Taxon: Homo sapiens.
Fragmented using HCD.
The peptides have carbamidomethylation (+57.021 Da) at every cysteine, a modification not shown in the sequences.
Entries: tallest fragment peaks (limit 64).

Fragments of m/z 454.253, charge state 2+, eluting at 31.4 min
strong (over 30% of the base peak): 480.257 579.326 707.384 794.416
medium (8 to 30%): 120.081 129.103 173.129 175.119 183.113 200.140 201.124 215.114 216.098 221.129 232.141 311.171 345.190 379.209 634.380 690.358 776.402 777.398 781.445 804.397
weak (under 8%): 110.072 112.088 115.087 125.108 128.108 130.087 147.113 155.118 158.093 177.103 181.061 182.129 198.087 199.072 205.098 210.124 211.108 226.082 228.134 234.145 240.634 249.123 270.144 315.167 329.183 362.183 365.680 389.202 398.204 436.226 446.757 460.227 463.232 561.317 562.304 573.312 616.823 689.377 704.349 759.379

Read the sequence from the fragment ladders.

Neutral mass 906.491 Da (precursor m/z 454.253, 2+).

y series from the C-terminal end, starting value H2O + H+ (19.018):
y1 175.119: +156.101 = R
y2 232.141: +57.022 = G
y3 379.209: +147.068 = F
y4 480.257: +101.048 = T
y5 579.326: +99.069 = V
y6 707.384: +128.058 = Q
y7 794.416: +87.032 = S
Interval from the last y ion to the full peptide (MH+): 113.08 = L/I

Stepping through the b ions from the N-terminus, beginning from a proton (1.007):
b2 201.124: +200.117 = a gap consistent with L/I + S, or T + V
b3 329.183: +128.059 = Q

The spectrum is assigned to LSQVTFGR, calculated mass 906.492 Da. The masses do not tell L from I, so that choice is not read from the ladders.

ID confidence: 99%
Peak annotations: 175.119 (y1); 232.141 (y2); 379.209 (y3); 480.257 (y4); 240.634 (y4++); 579.326 (y5); 707.384 (y6); 794.416 (y7); 201.124 (b2); 329.183 (b3); 158.093 (y1-NH3); 215.114 (y2-NH3); 362.183 (y3-NH3); 463.232 (y4-NH3); 561.317 (y5-H2O); 562.304 (y5-NH3); 689.377 (y6-H2O); 690.358 (y6-NH3); 345.190 (y6-H2O++); 776.402 (y7-H2O); 389.202 (y7-NH3++); 183.113 (b2-H2O); 311.171 (b3-H2O); 173.129 (a2); 177.103 (FG-CO internal); 198.087 (SQ-H2O internal); 200.140 (QV-CO internal); 205.098 (FG internal); 216.098 (SQ internal); 221.129 (TF-CO internal); 228.134 (QV internal); 249.123 (TF internal); 315.167 (SQV internal); 112.088 (immonium R-NH3); 120.081 (immonium F)